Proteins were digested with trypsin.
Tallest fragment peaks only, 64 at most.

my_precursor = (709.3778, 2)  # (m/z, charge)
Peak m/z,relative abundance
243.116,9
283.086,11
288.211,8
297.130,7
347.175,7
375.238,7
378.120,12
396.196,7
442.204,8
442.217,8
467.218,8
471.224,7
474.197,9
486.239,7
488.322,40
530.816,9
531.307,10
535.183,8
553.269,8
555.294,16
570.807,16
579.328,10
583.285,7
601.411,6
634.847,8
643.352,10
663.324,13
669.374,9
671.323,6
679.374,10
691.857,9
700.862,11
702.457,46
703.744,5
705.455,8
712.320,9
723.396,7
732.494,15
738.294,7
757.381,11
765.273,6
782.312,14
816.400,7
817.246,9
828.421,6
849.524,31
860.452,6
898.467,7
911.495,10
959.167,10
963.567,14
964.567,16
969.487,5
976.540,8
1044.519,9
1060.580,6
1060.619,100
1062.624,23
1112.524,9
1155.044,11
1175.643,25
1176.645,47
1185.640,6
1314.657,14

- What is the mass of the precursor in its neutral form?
  1416.741 Da, i.e. (m/z − 1.00728) × 2.

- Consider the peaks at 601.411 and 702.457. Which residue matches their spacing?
  A gap of 101.046 fits threonine (T), residue mass 101.048.

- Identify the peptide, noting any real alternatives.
  NQDPNFTLLSIR
Probability: 0.99
Close rivals: none close

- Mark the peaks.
  y9 at 1060.619, y6 at 702.457, y4 at 488.322, y7 at 849.524, y10 at 1175.643, y8 M+1 at 964.567, y8 at 963.567, precursor-17(2+) at 700.862, y11-18(2+) at 643.352, y10-18(2+) at 579.328, y9(2+) at 530.816, y3 at 375.238, y5 at 601.411

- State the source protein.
  60S ribosomal protein L35ae, putative (PBK173_000186900, A0A0Y9WHX1), residues 58 to 69.

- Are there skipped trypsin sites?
  The peptide contains none.